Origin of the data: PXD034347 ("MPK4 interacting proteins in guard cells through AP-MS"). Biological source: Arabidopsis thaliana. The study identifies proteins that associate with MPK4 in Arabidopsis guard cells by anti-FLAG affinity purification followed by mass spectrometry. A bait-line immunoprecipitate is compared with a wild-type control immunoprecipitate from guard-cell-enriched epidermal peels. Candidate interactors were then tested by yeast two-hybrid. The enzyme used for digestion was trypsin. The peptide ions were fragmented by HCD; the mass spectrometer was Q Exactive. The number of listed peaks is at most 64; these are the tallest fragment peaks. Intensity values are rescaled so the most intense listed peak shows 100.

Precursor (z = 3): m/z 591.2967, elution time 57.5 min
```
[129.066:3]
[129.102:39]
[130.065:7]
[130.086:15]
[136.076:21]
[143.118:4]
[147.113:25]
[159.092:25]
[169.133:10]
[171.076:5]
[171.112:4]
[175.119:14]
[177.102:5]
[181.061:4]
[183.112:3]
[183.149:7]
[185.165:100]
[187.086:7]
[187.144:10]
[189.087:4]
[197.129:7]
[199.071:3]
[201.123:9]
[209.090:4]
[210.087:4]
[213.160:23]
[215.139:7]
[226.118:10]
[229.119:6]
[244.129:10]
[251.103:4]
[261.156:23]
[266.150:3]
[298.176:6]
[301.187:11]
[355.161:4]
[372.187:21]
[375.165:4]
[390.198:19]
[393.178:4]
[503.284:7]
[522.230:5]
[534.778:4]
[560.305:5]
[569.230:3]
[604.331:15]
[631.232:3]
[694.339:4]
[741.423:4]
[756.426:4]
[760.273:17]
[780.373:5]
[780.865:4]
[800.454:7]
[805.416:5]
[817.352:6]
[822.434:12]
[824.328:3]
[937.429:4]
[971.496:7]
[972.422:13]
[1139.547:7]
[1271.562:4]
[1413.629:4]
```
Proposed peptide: LVESGFTTDPVTIENK with a sodium ion in place of a proton (+21.982 Da); the site is not settled (high)
Matched peaks: y1+ 147.113 | y2+ 261.156 | y3+ 390.198 | y4+ 503.284 | y5+ 604.331 | y7+ 800.454 | y10+ 1139.547 | y14++ 780.373 | b2+ 213.160 | b9+ 972.422 | y1-H2O+ 129.102 | y1-NH3+ 130.086 | y2-NH3+ 244.129 | y3-H2O+ 372.187 | y3-NH3++ 187.086 | y13-NH3+ 1413.629 | a2+ 185.165 | int PV-CO 169.133 | int VT-H2O 183.112 | int TI-CO 187.144 | int PV 197.129 | int VT 201.123 | int TI 215.139 | int VE 229.119 | int PVT 298.176 | int SGFT 393.178